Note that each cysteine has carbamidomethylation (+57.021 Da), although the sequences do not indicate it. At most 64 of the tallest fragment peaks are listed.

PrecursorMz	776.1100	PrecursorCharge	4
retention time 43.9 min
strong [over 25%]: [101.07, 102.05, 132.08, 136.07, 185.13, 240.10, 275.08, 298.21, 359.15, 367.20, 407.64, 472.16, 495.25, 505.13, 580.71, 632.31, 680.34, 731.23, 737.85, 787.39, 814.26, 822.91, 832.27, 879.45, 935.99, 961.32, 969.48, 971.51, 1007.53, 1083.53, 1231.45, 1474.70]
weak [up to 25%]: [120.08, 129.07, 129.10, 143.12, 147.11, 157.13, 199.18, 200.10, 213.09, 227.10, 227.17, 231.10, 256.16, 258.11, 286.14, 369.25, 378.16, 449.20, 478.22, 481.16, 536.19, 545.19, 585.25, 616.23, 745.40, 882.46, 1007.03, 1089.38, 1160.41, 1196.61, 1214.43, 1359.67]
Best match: NCDDPETEQAALLAVDYINSHIHQGYK
Match confidence: firm
Modified residues: only the fixed ones
Calculated mass: 3100.4196 Da
Bond coverage: 22 of 26
Source protein: Alpha-2-HS-glycoprotein (AHSG, A0A5F5Q0V8)
Taxon: Equus caballus
Fragment matches:
| m/z | ion |
|---|---|
| 101.07 | Q immonium |
| 102.05 | E immonium |
| 129.10 | y1-H2O |
| 136.07 | Y immonium |
| 147.11 | y1 |
| 157.13 | int. AL-CO |
| 185.13 | int. AL |
| 199.18 | int. LL-CO |
| 200.10 | int. QA |
| 213.09 | int. DP |
| 227.10 | int. PE |
| 227.17 | int. LL |
| 231.10 | int. ET |
| 240.10 | int. EQ-H2O |
| 256.16 | int. AAL |
| 258.11 | int. EQ |
| 275.08 | b2 |
| 286.14 | int. AVD |
| 298.21 | int. ALL |
| 359.15 | int. TEQ |
| 367.20 | y3 |
| 369.25 | int. AALL |
| 378.16 | int. VDY |
| 449.20 | int. AVDY |
| 478.22 | y4-NH3 |
| 495.25 | y4 |
| 505.13 | b4 |
| 585.25 | int. PETEQ |
| 632.31 | y5 |
| 680.34 | y11²⁺ |
| 731.23 | b6 |
| 737.85 | y12²⁺ |
| 745.40 | y6 |
| 787.39 | y13²⁺ |
| 814.26 | b7-H2O |
| 822.91 | y14²⁺ |
| 832.27 | b7 |
| 879.45 | y15²⁺ |
| 882.46 | y7 |
| 935.99 | y16²⁺ |
| 961.32 | b8 |
| 969.48 | y8 |
| 971.51 | y17²⁺ |
| 1007.03 | y18²⁺ |
| 1007.53 | y18²⁺ M+1 |
| 1083.53 | y9 |
| 1089.38 | b9 |
| 1160.41 | b10 |
| 1196.61 | y10 |
| 1214.43 | b11-NH3 |
| 1231.45 | b11 |
| 1359.67 | y11 |
| 1474.70 | y12 |

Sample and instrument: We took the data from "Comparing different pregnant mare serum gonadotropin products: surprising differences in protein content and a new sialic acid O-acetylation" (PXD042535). Taxonomy: Equus caballus. Sample conditions: material: pregnant mare serum gonadotropin product; product: company A. Protein cleavage by trypsin. What were the spectra measured on? Q Exactive.